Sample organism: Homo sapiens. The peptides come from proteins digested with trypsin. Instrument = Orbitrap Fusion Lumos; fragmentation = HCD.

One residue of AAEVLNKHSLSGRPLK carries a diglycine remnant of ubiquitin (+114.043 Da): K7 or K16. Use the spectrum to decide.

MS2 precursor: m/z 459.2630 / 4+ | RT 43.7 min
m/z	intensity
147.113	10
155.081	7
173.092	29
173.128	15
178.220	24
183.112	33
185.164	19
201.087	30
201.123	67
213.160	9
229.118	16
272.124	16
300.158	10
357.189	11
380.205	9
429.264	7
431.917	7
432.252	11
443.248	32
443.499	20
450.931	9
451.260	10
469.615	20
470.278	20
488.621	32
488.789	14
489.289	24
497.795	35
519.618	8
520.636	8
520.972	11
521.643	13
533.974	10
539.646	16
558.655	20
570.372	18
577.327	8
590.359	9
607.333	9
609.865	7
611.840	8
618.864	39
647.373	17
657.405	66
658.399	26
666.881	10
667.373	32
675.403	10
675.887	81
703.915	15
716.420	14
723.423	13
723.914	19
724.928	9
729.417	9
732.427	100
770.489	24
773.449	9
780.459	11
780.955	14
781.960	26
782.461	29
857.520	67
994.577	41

site: K7 | peptide: AAEVLNK[GG]HSLSGRPLK. K7, not K16, is consistent with y6 at 657.405, y8 at 857.520 and y9 at 994.577.

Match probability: 0.99
Peak labels:
147.113	y1
173.092	int(AE-CO)
173.128	int(SL-CO)
183.112	int(SL-H2O)
185.164	int(VL-CO)
201.087	int(AE)
201.123	int(SL)
213.160	int(VL)
229.118	int(EV)
272.124	b3
300.158	int(AEV)
357.189	int(NK[GG])
380.205	int(K[GG]H)
429.264	y8++
488.621	y12+++
488.789	y9-H2O++
497.795	y9++
521.643	y13+++
570.372	y5
607.333	int(LNK[GG]H)
618.864	y10++
657.405	y6
666.881	y11-H2O++
667.373	y11-NH3++
675.887	y11++
723.423	y12-H2O++
723.914	y12-NH3++
732.427	y12++
770.489	y7
773.449	y13-NH3++
781.960	y13++
782.461	y13++ 13C
857.520	y8
994.577	y9